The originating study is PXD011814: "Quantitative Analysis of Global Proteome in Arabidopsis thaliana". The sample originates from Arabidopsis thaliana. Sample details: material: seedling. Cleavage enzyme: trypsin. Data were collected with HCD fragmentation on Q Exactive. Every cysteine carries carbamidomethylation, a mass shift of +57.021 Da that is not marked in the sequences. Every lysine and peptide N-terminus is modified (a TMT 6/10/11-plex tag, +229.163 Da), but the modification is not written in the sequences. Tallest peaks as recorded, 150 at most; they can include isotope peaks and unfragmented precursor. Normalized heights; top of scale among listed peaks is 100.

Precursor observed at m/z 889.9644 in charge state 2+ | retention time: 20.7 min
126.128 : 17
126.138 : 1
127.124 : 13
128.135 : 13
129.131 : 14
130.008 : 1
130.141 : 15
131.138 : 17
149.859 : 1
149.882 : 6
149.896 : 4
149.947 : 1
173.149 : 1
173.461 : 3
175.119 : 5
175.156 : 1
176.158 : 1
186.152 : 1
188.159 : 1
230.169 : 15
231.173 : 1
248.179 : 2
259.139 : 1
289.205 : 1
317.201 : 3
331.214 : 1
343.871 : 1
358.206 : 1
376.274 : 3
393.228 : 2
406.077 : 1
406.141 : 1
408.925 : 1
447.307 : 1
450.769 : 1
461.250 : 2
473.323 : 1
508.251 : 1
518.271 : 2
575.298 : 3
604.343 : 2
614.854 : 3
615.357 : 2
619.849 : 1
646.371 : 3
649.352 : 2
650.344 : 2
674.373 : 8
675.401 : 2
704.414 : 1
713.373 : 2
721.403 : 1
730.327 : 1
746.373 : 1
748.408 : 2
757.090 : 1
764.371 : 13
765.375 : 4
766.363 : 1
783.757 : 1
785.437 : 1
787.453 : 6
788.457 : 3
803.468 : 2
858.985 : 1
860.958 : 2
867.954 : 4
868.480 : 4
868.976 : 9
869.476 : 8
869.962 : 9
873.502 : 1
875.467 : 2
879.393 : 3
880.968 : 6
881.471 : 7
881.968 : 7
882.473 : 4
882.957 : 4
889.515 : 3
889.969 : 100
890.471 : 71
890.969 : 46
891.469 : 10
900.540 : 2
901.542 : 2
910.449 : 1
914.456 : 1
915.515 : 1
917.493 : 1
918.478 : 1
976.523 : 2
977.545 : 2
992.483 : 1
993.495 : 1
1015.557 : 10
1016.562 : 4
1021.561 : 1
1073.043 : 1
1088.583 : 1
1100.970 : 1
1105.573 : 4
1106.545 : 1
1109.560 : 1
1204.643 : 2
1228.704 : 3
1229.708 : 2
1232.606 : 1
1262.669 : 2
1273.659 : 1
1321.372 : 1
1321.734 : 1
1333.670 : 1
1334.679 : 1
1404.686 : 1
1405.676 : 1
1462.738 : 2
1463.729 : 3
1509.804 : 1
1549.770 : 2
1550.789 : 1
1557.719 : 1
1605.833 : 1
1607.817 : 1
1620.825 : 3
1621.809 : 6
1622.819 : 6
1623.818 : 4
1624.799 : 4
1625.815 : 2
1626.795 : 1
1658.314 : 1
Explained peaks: 175.12 y1 +R | 604.34 y6 | 764.37 y7 +C | 879.39 y8 +D | 992.48 y9 +L | 1105.57 y10 +I | 1204.64 y11 +V | 1462.74 y15 | 317.20 b1 +S | 461.25 b3 +GS | 518.27 b4 +G | 575.30 b5 +G | 674.37 b6 +V | 787.45 b7 +I | 900.54 b8 +L | 1015.56 b9 +D | 1232.61 b11 +CG | 1333.67 b12 +T | 1404.69 b13 +A | 259.14 y2-NH3 | 358.21 y3-NH3 | 746.37 y7-H2O | 289.21 a1 | 646.37 a6 | 880.97 p-H2O^2+ | 881.47 p-NH3^2+ | 889.97 p^2+ | 230.17 cleaved tag | 126.13 reporter | 127.12 reporter | 128.14 reporter | 129.13 reporter | 130.14 reporter | 131.14 reporter | 231.17 cleaved tag M+1 | 765.38 y7 M+1 | 788.46 b7 M+1 | 881.97 p-NH3^2+ M+1 | 882.47 p-NH3^2+ M+2 | 890.47 p^2+ M+1 | 890.97 p^2+ M+2 | 891.47 p^2+ M+3 | 901.54 b8 M+1 | 993.50 y9 M+1 | 1016.56 b9 M+1 | 1334.68 b12 M+1 | 1463.73 y15 M+1
Peptide: SGSGGVILDCGTAVTR
Confidence: almost certain
Alternatives: none
Molecular formula: C70[13C]4H128N21[15N]O26S; Error: -3.0 ppm; Cleavages seen: 13 of 15; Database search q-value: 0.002; Neutral mass: 1777.914 Da; Termini: one end was not made by the enzyme; Order taken from the database: G2-S3, V14-T15